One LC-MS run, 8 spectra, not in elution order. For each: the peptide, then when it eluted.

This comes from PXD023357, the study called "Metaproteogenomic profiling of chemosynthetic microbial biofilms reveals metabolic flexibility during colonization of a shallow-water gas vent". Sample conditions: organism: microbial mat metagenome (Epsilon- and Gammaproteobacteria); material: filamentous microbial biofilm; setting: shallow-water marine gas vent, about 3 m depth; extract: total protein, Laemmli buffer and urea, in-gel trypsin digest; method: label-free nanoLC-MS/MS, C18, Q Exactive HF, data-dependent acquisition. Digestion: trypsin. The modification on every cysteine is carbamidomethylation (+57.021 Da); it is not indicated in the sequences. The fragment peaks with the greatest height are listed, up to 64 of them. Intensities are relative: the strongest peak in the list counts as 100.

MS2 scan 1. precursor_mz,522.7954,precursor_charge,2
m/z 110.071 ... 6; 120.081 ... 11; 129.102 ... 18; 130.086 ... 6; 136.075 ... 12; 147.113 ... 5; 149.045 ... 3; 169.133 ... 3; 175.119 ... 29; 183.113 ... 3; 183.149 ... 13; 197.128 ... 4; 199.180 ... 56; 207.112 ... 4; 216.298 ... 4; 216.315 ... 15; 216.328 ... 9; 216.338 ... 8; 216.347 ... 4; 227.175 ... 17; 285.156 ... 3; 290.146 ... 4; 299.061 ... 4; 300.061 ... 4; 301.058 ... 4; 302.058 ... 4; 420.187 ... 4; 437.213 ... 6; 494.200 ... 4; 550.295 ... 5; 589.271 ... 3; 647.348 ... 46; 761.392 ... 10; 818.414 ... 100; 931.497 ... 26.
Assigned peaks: 818.414 = y7+, 199.180 = a2+, 647.348 = y5+, 175.119 = y1+, 931.497 = y8+, 227.175 = b2+, 120.081 = F immonium, 761.392 = y6+, 437.213 = y3+, 550.295 = y4+, 290.146 = y2+, 420.187 = y3-NH3+, 285.156 = LGN internal
Top candidate: ILGNPLFDR
Match probability: 0.99
Runners-up: n/a
Recorded at 114.2 min

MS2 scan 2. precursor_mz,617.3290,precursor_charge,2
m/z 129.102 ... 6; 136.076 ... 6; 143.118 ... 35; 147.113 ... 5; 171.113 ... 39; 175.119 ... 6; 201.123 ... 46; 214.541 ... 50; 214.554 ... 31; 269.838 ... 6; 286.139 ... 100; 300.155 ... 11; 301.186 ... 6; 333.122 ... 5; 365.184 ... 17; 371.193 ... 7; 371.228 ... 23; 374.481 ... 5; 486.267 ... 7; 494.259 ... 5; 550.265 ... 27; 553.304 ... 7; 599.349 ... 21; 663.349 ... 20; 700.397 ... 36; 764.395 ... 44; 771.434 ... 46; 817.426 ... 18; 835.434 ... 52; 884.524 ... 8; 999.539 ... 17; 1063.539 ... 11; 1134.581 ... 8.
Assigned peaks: 286.139 = b3+, 835.434 = y8+, 771.434 = y8-CH4SO+, 201.123 = y2-NH3+, 764.395 = y7+, 171.113 = b2+, 700.397 = y7-CH4SO+, 143.118 = a2+, 550.265 = y5+, 599.349 = y6-CH4SO+, 663.349 = y6+, 817.426 = y8-H2O+, 999.539 = y10-CH4SO+, 365.184 = y3+, 300.155 = ADI internal, 1063.539 = y10+, 884.524 = y9-CH4SO+, 1134.581 = y11+, 371.193 = ADIA internal, 486.267 = y5-CH4SO+, 129.102 = y1-H2O+, 301.186 = y3-CH4SO+, 147.113 = y1+, 333.122 = NAM(ox) internal
Top candidate: VADIATINAM(ox)AK
Match probability: 0.99
Runners-up: n/a
Recorded at 63.9 min

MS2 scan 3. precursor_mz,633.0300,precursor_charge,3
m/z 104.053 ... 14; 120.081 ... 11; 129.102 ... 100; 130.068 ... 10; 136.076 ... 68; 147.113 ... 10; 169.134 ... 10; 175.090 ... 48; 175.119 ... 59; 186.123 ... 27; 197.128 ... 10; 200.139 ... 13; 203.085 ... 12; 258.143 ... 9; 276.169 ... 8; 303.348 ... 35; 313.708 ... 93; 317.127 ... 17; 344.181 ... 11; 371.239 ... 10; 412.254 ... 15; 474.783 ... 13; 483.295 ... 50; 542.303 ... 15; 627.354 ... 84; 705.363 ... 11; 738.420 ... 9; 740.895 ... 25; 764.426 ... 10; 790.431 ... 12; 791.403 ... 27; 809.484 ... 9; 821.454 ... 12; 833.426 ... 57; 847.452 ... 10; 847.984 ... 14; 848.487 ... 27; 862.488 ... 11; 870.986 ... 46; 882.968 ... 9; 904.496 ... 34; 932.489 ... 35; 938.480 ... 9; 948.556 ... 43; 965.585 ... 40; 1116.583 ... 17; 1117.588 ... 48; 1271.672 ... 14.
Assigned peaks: 313.708 = y5++, 627.354 = p-NH3+++, 136.076 = Y immonium, 175.119 = y1+, 833.426 = b8+, 483.295 = y8++, 870.986 = y16++, 948.556 = y8-NH3+, 965.585 = y8+, 932.489 = b9+, 904.496 = a9+, 186.123 = y3++, 542.303 = b6+, 1271.672 = b12+, 474.783 = y8-NH3++, 821.454 = y15++, 705.363 = b7+, 120.081 = b2-NH3++, 344.181 = b7-H2O++, 371.239 = y3+, 764.426 = y13++, 169.134 = VP-CO internal, 197.128 = VP internal, 738.420 = y6-NH3+
Top candidate: RVGGATYQVPIEVRPVR
Match probability: 0.99
Runners-up: n/a
Recorded at 85.5 min

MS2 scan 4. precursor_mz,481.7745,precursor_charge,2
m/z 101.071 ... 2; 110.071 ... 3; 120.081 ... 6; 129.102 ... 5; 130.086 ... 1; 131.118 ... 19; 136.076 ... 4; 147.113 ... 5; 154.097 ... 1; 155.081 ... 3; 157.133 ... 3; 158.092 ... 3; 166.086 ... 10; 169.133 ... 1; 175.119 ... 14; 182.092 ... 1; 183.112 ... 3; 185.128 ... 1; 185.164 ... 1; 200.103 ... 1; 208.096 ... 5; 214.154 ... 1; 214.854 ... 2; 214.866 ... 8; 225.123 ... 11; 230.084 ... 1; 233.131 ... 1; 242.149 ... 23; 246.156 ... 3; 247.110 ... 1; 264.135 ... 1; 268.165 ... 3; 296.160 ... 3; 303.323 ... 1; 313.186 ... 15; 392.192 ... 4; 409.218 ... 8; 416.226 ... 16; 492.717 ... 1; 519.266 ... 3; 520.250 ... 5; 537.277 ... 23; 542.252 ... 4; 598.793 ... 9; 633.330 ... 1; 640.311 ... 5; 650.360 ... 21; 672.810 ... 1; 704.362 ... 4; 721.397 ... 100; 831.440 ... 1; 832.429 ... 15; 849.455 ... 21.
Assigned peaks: 721.397 = y6+, 242.149 = b2+, 537.277 = y4+, 650.360 = y5+, 849.455 = y7+, 832.429 = y7-NH3+, 313.186 = b3+, 175.119 = y1+, 225.123 = b2-NH3+, 409.218 = y3+, 520.250 = y4-NH3+, 136.076 = Y immonium, 392.192 = y3-NH3+, 246.156 = y2+, 157.133 = AI-CO internal, 296.160 = b3-NH3+, 519.266 = y4-H2O+, 158.092 = y1-NH3+, 101.071 = Q immonium, 185.128 = AI internal, 200.103 = QA internal, 633.330 = y5-NH3+, 214.154 = a2+
Top candidate: IQAIQYAR
Match probability: 0.99
Runners-up: n/a
Recorded at 55.0 min

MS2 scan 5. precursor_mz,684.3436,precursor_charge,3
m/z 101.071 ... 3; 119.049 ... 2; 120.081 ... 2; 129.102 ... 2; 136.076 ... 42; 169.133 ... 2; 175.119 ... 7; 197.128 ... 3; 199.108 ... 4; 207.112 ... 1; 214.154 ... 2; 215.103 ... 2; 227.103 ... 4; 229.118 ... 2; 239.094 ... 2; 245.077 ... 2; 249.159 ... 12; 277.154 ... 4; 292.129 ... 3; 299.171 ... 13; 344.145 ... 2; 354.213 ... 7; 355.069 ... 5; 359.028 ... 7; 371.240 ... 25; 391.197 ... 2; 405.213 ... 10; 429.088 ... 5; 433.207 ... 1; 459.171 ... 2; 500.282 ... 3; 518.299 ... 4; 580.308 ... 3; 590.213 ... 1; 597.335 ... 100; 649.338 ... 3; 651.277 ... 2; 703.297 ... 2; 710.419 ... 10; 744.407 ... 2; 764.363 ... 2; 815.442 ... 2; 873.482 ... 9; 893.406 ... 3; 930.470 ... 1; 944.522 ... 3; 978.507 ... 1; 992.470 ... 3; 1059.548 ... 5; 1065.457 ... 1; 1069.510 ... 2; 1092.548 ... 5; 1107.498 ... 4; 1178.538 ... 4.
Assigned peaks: 597.335 = y5+, 136.076 = Y immonium, 371.240 = y3+, 299.171 = y5++, 249.159 = a2+, 710.419 = y6+, 873.482 = y7+, 354.213 = y3-NH3+, 175.119 = y1+, 227.103 = PE internal, 1178.538 = b10+, 199.108 = PE-CO internal, 277.154 = b2+, 580.308 = y5-NH3+, 500.282 = y4+, 197.128 = PV internal, 245.077 = DE internal, 344.145 = VDE internal, 169.133 = PV-CO internal, 764.363 = b6+, 215.103 = VD internal
Top candidate: IYELMNAVDEYIPEPVR
Match probability: 0.99
Runners-up: n/a
Recorded at 143.1 min

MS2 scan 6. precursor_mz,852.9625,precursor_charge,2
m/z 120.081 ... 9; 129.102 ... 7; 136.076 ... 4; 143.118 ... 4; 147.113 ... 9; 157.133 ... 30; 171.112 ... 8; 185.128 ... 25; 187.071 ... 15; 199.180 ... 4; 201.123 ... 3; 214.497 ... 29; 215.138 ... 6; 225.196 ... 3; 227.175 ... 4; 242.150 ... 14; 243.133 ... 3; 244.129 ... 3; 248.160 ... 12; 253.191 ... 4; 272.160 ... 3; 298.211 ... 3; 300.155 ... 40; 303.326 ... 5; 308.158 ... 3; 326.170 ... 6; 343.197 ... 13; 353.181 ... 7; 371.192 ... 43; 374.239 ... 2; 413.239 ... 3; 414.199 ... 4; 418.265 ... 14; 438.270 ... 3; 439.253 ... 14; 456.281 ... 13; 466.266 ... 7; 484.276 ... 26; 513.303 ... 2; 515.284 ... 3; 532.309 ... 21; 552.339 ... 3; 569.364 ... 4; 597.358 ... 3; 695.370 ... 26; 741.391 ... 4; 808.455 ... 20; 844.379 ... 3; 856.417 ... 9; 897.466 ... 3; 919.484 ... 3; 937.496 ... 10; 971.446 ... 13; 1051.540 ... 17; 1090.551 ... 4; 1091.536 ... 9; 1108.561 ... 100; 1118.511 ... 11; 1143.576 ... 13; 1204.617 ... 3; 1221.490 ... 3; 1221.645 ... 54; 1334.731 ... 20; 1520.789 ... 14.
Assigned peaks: 1108.561 = y10+, 1221.645 = y11+, 371.192 = b4+, 300.155 = IGE internal, 157.133 = a2+, 695.370 = y6+, 484.276 = b5+, 185.128 = b2+, 532.309 = y5+, 808.455 = y7+, 1334.731 = y12+, 1051.540 = y9+, 187.071 = GE internal, 418.265 = y4+, 1520.789 = y14+, 242.150 = b3+, 343.197 = a4+, 456.281 = a5+, 248.160 = y2+, 937.496 = y8+, 147.113 = y1+, 1091.536 = y10-NH3+, 171.112 = IG internal, 129.102 = y1-H2O+, 353.181 = b4-H2O+, 466.266 = b5-H2O+, 215.138 = LT internal, 569.364 = a6+, 136.076 = Y immonium, 1090.551 = y10-H2O+, 414.199 = LGNE internal, 143.118 = IG-CO internal, 199.180 = LL-CO internal, 227.175 = LL internal, 243.133 = EL internal, 897.466 = b9+, 1204.617 = y11-NH3+, 272.160 = GLT internal, 515.284 = y5-NH3+, 919.484 = y8-H2O+, 597.358 = b6+, 413.239 = IGEL internal
Top candidate: AIGELLGNELYNGLTK
Match probability: 0.99
Runners-up: n/a
Recorded at 136.0 min

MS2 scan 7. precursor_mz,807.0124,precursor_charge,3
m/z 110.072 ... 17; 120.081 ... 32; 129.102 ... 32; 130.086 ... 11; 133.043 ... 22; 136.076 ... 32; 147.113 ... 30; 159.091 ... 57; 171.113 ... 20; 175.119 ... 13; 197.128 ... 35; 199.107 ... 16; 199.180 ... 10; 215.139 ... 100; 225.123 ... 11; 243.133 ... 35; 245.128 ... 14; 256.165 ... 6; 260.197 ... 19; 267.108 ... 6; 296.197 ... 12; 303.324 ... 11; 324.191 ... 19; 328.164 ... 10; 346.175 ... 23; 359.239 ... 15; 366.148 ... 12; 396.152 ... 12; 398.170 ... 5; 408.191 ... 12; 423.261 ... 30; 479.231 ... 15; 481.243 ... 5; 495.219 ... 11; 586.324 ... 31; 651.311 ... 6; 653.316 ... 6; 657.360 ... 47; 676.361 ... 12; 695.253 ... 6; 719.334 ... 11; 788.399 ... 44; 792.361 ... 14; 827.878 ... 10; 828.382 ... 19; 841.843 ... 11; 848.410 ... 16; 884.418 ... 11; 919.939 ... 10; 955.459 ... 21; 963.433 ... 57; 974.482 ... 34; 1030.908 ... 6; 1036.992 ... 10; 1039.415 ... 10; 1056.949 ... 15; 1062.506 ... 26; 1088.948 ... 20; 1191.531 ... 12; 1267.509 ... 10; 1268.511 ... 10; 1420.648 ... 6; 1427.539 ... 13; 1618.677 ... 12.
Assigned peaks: 215.139 = a2+, 159.091 = W immonium, 657.360 = y5+, 788.399 = y6+, 243.133 = b2+, 974.482 = y7+, 129.102 = y1-H2O+, 136.076 = Y immonium, 586.324 = y4+, 423.261 = y3+, 147.113 = y1+, 133.043 = C(cam) immonium, 1088.948 = y17++, 260.197 = y2+, 324.191 = b3-H2O+, 110.072 = H immonium, 479.231 = y7-NH3++, 1056.949 = y17-CH4SO++, 1427.539 = b12-H2O+, 1618.677 = y13-CH4SO+, 1191.531 = y9+, 396.152 = EEH internal, 366.148 = MAY internal, 130.086 = y1-NH3+, 719.334 = b6-H2O+, 495.219 = VEEH internal, 841.843 = y13++, 225.123 = b2-H2O+, 1039.415 = y16++, 1268.511 = b11-H2O+ iso1, 1267.509 = b11-H2O+, 267.108 = EH internal, 1030.908 = y16-NH3++, 398.170 = AYY internal
Top candidate: ELVEEHPM(ox)CSGCWMAYYIK
Match probability: 0.99
Runners-up: n/a
Recorded at 124.9 min

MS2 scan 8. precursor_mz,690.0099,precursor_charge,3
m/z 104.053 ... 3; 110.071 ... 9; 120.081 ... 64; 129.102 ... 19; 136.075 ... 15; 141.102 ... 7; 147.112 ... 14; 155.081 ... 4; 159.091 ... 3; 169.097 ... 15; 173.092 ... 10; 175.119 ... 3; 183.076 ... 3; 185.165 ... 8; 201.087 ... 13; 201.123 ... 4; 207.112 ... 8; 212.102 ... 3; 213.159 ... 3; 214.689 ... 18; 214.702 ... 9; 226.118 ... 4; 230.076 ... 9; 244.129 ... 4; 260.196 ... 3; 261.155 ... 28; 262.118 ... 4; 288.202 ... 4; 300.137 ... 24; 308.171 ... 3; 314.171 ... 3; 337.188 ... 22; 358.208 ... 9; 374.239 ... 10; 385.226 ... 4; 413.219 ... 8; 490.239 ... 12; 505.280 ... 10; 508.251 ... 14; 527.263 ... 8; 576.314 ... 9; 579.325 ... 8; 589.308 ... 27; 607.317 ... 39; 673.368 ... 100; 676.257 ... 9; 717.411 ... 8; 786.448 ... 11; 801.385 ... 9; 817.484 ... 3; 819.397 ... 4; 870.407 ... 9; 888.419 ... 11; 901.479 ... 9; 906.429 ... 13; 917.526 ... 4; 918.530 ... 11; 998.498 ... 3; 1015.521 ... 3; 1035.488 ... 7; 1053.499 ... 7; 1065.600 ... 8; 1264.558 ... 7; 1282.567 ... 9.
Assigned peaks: 673.368 = y6+, 120.081 = F immonium, 607.317 = b6+, 261.155 = y2+, 589.308 = b6-H2O+, 300.137 = PAM internal, 337.188 = y6++, 129.102 = y1-H2O+, 169.097 = PA internal, 147.112 = y1+, 508.251 = b5+, 201.087 = b2+, 906.429 = b9+, 490.239 = b5-H2O+, 786.448 = y7+, 888.419 = b9-H2O+, 505.280 = y4+, 374.239 = y3+, 173.092 = a2+, 901.479 = y8+, 230.076 = ND internal, 1282.567 = b12+, 801.385 = b8-H2O+, 676.257 = PDSFND internal, 576.314 = y5+, 110.071 = H immonium, 413.219 = LPAM internal, 527.263 = PAMIN internal, 579.325 = a6+, 1264.558 = b12-H2O+, 141.102 = PA-CO internal, 1035.488 = b10-H2O+, 1053.499 = b10+, 244.129 = y2-NH3+, 262.118 = FN internal, 819.397 = b8+, 1015.521 = y9+, 183.076 = b2-H2O+, 998.498 = y9-NH3+, 308.171 = GIH internal, 104.053 = M immonium
Top candidate: EAGIHVPDSFNDLPAMINK
Match probability: 0.99
Runners-up: n/a
Recorded at 131.5 min